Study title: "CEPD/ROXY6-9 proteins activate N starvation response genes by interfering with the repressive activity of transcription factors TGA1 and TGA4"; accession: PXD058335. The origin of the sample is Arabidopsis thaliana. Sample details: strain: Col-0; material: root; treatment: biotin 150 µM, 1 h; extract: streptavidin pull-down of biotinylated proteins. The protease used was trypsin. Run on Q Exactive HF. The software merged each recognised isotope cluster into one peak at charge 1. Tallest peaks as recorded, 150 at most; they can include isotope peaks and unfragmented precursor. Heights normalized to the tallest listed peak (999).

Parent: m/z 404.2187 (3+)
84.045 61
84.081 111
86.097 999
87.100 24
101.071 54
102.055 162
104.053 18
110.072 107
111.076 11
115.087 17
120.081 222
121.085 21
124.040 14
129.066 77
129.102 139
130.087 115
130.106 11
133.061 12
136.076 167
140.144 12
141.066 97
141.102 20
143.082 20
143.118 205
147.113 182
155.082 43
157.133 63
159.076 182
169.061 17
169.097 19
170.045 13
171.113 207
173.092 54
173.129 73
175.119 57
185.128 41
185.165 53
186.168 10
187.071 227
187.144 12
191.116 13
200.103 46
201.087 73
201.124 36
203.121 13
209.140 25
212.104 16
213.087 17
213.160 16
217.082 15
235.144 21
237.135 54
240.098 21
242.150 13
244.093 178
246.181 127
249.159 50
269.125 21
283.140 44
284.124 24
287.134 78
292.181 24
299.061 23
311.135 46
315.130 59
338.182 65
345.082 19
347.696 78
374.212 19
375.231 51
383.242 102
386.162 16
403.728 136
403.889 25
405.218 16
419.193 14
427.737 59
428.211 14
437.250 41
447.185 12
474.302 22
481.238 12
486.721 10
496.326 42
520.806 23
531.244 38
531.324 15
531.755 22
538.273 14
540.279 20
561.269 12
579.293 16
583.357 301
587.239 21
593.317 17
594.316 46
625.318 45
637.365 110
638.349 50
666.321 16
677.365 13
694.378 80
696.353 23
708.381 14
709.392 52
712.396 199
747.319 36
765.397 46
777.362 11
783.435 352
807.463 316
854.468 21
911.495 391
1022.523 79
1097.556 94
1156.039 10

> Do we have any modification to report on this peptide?
Nope.

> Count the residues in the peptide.
12 residues in total.

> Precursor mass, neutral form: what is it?
That works out to 1209.634 Da: (m/z − 1.00728) × 3.

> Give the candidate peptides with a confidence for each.
LGEGAAESLHVK, 99%

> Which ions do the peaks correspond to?
84.045  imm E-H2O
84.081  imm K-NH3
86.097  imm L/I
87.100  imm L/I isotope
101.071  internal-GA-CO
102.055  imm E
110.072  imm H
111.076  imm H isotope
115.087  internal-AA-CO
129.066  internal-GA
129.102  y1-H2O+
130.087  y1-NH3+
130.106  y1-H2O+ isotope
143.082  internal-AA
143.118  a2+
147.113  y1+
159.076  internal-GE-CO
169.061  internal-GE-H2O
171.113  b2+
173.092  internal-AE-CO
173.129  internal-SL-CO
187.071  internal-GE
200.103  internal-GAA
201.087  internal-AE
201.124  internal-SL
209.140  internal-HV-CO
217.082  internal-ES
237.135  internal-HV
244.093  internal-GEG
246.181  y2+
292.181  y5++
315.130  internal-GEGA
338.182  internal-SLH
347.696  y6-H2O++
383.242  y3+
427.737  y8++
428.211  b5+
437.250  internal-SLHV
481.238  b6-H2O+
496.326  y4+
540.279  y11-H2O++
583.357  y5+
694.378  y6-H2O+
712.396  y6+
783.435  y7+
854.468  y8+
911.495  y9+
1022.523  y10-H2O+
1097.556  y11+

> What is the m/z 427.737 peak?
The ion observed at m/z 427.737 is y8++. It represents the last 8 residues (AAESLHVK), charge 2+.

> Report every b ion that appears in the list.
b2 and b5.